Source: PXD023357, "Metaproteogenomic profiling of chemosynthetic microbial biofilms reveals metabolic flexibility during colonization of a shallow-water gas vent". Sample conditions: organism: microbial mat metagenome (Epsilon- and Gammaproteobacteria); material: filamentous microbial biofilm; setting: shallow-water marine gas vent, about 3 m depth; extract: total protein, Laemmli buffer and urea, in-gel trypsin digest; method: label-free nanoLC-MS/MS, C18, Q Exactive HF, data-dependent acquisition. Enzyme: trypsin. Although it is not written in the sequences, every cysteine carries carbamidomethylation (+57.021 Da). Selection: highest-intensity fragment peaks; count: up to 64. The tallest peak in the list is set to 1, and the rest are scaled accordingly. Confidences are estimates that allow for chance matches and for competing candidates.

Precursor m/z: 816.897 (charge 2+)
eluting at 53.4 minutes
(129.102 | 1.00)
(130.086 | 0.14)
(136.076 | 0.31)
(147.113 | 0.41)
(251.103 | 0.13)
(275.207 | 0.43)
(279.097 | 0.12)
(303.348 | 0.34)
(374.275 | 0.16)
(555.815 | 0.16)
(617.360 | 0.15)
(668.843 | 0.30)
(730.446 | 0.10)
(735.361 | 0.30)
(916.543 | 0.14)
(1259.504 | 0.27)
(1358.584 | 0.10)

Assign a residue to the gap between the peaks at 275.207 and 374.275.
The interval measures 99.068 and matches valine (V), residue mass 99.068.

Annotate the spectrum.
129.102 is y1-H2O, 130.086 is y1-NH3, 136.076 is imm. Y, 147.113 is y1, 251.103 is a2, 275.207 is y2, 279.097 is b2, 374.275 is y3, 555.815 is y10^2, 617.360 is y5, 668.843 is y12-H2O^2, 730.446 is y6, 735.361 is y13^2, 916.543 is y8, 1259.504 is b11, 1358.584 is b12

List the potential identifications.
YDEN[Deamidated]GHSVINEVKK
Certainty: 95%